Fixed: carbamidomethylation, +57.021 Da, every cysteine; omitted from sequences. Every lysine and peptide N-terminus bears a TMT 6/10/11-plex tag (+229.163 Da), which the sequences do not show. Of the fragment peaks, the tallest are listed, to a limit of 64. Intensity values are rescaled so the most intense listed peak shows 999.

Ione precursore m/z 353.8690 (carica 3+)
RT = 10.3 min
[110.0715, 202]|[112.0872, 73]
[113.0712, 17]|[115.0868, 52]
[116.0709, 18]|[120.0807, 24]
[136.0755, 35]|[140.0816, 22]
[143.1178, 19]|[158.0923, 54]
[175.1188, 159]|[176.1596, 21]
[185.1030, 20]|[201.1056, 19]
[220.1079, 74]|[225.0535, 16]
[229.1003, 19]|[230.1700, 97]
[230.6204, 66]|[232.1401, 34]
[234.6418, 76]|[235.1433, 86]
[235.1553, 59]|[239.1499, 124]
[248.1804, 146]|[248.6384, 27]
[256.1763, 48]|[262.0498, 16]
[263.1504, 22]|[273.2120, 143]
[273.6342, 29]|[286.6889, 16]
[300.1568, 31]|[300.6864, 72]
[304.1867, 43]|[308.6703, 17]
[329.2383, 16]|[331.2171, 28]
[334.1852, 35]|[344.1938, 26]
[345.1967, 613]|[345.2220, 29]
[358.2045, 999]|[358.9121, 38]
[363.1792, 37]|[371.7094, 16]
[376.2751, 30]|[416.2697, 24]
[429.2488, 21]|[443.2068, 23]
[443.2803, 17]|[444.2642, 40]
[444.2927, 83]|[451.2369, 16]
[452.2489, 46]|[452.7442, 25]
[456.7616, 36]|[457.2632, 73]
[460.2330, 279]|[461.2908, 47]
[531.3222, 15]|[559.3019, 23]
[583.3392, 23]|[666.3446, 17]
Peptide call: DVRPMGR (confident)
Mass error: -0.6 ppm | Bonds covered: 6 of 6 | Organism: Oceanidesulfovibrio marinus | Observed mass: 1058.585 Da | Order taken from the database: none
Fragment assignments:
* 112.0872 = R-NH3 immonium
* 158.0923 = y1-NH3
* 175.1188 = y1
* 201.1056 = internal PM-CO
* 229.1003 = internal PM
* 230.1700 = cleaved tag
* 230.6204 = y4++
* 232.1401 = y2
* 256.1763 = internal VR
* 300.1568 = y5-NH3++
* 300.6864 = b3++
* 308.6703 = y5++
* 345.1967 = b1
* 358.2045 = y6++
* 363.1792 = y3
* 416.2697 = a2
* 443.2068 = y4-NH3
* 444.2642 = b2
* 460.2330 = y4
* 583.3392 = b3-NH3

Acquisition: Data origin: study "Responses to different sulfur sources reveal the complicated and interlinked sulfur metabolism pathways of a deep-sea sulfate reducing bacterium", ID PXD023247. Taxon: Oceanidesulfovibrio marinus. Conditions of this sample: run type: fraction series; strain: CS1; material: cells. Protein digestion was performed with trypsin. Fragmentation by HCD; spectra measured on Q Exactive Plus.